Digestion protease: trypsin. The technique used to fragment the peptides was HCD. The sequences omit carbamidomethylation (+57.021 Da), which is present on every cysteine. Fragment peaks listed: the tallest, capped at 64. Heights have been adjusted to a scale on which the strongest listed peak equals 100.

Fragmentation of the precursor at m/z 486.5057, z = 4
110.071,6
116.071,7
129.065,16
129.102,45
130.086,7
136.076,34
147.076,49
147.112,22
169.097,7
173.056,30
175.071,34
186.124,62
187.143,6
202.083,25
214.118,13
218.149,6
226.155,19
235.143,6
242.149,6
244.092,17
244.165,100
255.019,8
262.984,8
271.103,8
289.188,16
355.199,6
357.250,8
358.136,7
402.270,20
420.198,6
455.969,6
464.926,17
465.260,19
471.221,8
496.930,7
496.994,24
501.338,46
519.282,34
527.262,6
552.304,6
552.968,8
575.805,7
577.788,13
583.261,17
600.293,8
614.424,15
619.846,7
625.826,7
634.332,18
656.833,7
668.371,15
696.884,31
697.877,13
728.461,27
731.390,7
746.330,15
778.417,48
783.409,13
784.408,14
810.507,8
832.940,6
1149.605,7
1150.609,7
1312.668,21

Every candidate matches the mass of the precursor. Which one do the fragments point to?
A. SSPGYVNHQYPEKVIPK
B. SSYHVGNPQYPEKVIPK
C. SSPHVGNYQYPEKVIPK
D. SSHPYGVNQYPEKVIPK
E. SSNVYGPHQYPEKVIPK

The answer is E.

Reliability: confident
Labelled peaks: 147.112 y_1, 244.165 y_2, 357.250 y_3, 810.507 y_7, 619.846 y_10 2+, 668.371 y_11 2+, 696.884 y_12 2+, 464.926 y_12 3+, 778.417 y_13 2+, 519.282 y_13 3+, 552.304 y_14 3+, 175.071 b_2, 129.102 y_1-H2O, 130.086 y_1-NH3, 226.155 y_2-H2O, 271.103 b_3-H2O, 147.076 a_2, 355.199 PEK internal, 420.198 GPHQ internal, 110.071 Imm-H, 136.076 Imm-Y, 465.260 y_12 3+ 13C